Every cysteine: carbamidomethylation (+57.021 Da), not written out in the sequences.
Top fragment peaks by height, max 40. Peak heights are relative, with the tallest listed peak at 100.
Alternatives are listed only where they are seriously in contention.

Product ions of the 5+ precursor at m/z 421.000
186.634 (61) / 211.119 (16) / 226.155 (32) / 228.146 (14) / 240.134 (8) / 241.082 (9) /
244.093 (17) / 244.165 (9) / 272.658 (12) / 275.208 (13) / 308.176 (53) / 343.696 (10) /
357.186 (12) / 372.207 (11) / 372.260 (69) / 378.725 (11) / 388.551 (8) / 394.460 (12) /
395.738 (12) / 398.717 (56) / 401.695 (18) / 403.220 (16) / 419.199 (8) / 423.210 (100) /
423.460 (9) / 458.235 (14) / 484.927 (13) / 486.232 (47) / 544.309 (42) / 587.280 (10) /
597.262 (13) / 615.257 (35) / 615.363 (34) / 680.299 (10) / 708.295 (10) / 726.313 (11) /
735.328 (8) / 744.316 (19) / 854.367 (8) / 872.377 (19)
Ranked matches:
- AREEEEQKEGGDGAAGDPKK, 99%
Intensity explained: 55%
Bonds covered: 12 of 19
Order not fixed by the main ion series: A1-R2, K8-G10, G11-D12, G16-D17
Assignments:
mz,ion
372.260,y3
186.634,y3²⁺
308.176,y6²⁺
486.232,b4
544.309,y5
226.155,internal PK
744.316,b6
872.377,b7
244.093,internal EGG
211.119,b2-NH3
458.235,y10²⁺
228.146,b2
597.262,b5-H2O
275.208,y2
272.658,y5²⁺
357.186,b3
726.313,b6-H2O
372.207,y8²⁺
343.696,y7²⁺
854.367,b7-H2O

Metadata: The sample is from Homo sapiens. Recorded for this sample: strain: HCT116; material: cultured cells; health: colorectal cancer; extract: HAMMOC TiO2 phosphopeptide enrichment; method: single-shot label-free LC-MS/MS, Q Exactive; peptide input: 500 µg. Enzyme: trypsin. Peptides were fragmented with HCD.